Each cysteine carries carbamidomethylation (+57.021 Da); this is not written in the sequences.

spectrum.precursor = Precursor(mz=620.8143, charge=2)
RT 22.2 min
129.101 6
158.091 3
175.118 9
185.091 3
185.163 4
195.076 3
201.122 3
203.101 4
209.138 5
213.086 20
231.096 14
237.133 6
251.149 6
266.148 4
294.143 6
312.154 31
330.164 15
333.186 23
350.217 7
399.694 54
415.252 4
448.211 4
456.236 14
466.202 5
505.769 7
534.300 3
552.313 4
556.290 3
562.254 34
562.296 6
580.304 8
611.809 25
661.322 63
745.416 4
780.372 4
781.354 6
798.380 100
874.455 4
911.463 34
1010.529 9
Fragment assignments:
175.118 → y1+
333.186 → y3+
448.211 → y4+
562.254 → y5+
661.322 → y6+
798.380 → y7+
399.694 → y7++
911.463 → y8+
456.236 → y8++
1010.529 → y9+
505.769 → y9++
556.290 → y10++
231.096 → b2+
330.164 → b3+
580.304 → b5+
158.091 → y1-NH3+
780.372 → y7-H2O+
781.354 → y7-NH3+
213.086 → b2-H2O+
312.154 → b3-H2O+
562.296 → b5-H2O+
203.101 → a2+
552.313 → a5+
611.809 → parent-H2O++
201.122 → int TV
209.138 → int HV-CO
237.133 → int HV
251.149 → int IH
350.217 → int VIH
466.202 → int HVND
Rank 1: ETVIHVNDASR
Certainty: secure, 99%
Formula: C51H85N17O19; Monoisotopic mass: 1239.6208 Da; Mass error: -5.4 ppm; Share of listed intensity explained: 93%; Protein: Methionine synthase (Fjoh_1510, A5FJS4); Protein's organism: Flavobacterium johnsoniae

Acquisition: Biological source: Flavobacterium johnsoniae UW101. Recorded for this sample: strain: UW101; material: soluble fraction; extract: SDS-PAGE gel bands, trypsin digest. Enzyme: trypsin. Instrument for these spectra: Orbitrap Fusion Lumos.